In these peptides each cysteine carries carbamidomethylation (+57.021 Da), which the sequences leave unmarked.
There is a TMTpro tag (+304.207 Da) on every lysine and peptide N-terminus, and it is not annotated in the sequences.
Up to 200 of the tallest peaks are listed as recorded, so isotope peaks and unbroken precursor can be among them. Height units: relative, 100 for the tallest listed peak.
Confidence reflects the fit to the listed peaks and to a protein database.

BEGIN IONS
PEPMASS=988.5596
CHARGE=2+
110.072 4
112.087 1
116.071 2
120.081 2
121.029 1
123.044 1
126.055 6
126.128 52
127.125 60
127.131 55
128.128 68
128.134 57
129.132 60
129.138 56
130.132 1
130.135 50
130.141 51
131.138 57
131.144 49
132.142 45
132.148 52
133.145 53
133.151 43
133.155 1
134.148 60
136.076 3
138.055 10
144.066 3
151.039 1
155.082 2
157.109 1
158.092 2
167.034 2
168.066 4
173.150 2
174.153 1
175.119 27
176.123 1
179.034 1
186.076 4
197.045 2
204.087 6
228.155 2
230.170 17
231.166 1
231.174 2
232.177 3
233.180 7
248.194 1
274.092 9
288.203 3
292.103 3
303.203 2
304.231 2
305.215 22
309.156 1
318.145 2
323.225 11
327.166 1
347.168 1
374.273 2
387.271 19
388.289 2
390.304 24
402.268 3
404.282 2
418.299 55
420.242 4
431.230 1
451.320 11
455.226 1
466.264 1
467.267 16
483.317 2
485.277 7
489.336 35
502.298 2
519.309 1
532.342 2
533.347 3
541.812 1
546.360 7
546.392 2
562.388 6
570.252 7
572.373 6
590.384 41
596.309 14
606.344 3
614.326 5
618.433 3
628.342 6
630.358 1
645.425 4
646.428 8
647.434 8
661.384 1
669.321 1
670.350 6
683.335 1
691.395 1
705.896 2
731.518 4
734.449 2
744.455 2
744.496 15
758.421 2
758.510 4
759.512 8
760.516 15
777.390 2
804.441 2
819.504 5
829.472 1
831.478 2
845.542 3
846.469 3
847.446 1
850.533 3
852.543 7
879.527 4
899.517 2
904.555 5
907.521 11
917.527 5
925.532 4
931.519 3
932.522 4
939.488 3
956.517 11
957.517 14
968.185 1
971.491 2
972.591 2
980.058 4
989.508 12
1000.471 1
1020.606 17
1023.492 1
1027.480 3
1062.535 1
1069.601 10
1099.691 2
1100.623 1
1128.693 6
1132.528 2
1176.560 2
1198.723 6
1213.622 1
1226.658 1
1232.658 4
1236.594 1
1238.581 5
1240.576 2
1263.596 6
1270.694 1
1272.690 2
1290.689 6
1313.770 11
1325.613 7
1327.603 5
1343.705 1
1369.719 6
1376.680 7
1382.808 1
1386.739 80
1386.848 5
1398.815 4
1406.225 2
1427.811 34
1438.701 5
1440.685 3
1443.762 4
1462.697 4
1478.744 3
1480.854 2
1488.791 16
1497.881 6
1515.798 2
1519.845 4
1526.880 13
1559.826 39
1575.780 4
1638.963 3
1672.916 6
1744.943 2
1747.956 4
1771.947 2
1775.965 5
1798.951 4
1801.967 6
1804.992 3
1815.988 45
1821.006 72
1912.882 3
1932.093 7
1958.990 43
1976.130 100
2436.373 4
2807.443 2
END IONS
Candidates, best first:
  IATPGYLPTQQDVLR: 99%
Modifications: only the fixed ones | Error: -0.8 ppm | Cleavages seen: 12 of 14 | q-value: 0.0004 | Source protein: Guanine nucleotide-binding protein subunit alpha (LOC103050016, A0A9F2RAQ5) | Position in protein: 109-123 | Protein's organism: Python bivittatus | Measured neutral mass: 1975.105 Da | Order taken from the database: P4-G5, P8-T9
Ion assignments: y12 at 1386.74, tag reporter at 128.13, tag reporter at 129.13, tag reporter at 134.15, tag reporter at 127.13, tag reporter at 131.14, tag reporter at 128.13, tag reporter at 129.14, tag reporter at 127.13, b1 at 418.30, tag reporter at 133.15, tag reporter at 126.13, tag reporter at 132.15, tag reporter at 130.14, tag reporter at 130.14, tag reporter at 131.14, tag reporter at 132.14, tag reporter at 133.15, b3 at 590.38, b2 at 489.34, y1 at 175.12, a1 at 390.30, whole tag at 305.22, y3 at 387.27, b7 at 1020.61, b6 at 907.52, y8 at 956.52, y9 at 1069.60, int. PTQQD at 570.25, y4-NH3 at 485.28, a3 at 562.39, b3-H2O at 572.37, y12-NH3 at 1369.72, a6 at 879.53, y10 at 1232.66, immonium Y at 136.08, y2 at 288.20, y8-NH3 at 939.49, y1-NH3 at 158.09, y4 at 502.30, b5 at 744.46, int. PGY at 318.15, y6 at 758.42, y5 at 630.36, y1 isotope at 176.12, y1-H2O at 157.11, int. PTQQ at 455.23, int. PTQ at 327.17, immonium R-NH3 at 112.09, int. PTQ-H2O at 309.16, tag reporter at 133.16, int. PGYL at 431.23, int. PTQQDV at 669.32, tag reporter at 130.13

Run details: The analysed material came from Python bivittatus. Conditions of this sample: material: heart ventricle tissue; mixed: pooled feeding timepoints (TMT multiplex). The digestion used trypsin. Acquired on Q Exactive HF-X. Fragment m/z values are singly charged equivalents where a charge could be assigned, and as recorded otherwise.